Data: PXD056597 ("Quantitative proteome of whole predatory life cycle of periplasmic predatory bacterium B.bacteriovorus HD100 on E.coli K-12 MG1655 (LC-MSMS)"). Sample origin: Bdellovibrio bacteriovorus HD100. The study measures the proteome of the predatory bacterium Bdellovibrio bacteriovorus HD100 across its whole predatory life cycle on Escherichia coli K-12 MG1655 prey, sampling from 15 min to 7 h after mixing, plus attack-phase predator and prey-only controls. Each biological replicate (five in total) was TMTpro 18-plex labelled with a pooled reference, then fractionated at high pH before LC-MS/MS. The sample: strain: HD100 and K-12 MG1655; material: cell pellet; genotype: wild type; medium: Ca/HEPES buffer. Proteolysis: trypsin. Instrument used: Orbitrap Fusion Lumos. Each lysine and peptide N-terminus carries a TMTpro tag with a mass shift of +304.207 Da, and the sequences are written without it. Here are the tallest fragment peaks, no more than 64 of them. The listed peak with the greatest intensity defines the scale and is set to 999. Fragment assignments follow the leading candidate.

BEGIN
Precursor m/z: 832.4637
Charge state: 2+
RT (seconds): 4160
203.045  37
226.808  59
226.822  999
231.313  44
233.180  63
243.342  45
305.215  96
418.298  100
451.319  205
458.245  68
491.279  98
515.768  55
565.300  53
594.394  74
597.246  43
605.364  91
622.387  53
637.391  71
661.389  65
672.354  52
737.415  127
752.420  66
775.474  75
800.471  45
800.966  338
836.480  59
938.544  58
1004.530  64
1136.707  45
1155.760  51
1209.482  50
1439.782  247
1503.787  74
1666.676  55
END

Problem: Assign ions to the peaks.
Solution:
ion	m/z
y1 +K	451.32
b1 +L	418.30
b3 +GF	622.39
b4 +D	737.42
b5 +V	836.48
a3	594.39
whole tag	305.22

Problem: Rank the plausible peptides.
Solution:
1) LGFDVTM[+15.9949]EK (confidence 99%)

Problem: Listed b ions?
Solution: b1, b3, b4 and b5.

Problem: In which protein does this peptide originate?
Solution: Uncharacterized protein (Bd2356, Q6MKN2), residues 8 to 16.

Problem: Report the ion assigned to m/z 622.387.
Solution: That's b3 at m/z 622.387, in other words the first 3 residues (LGF), charge 1+.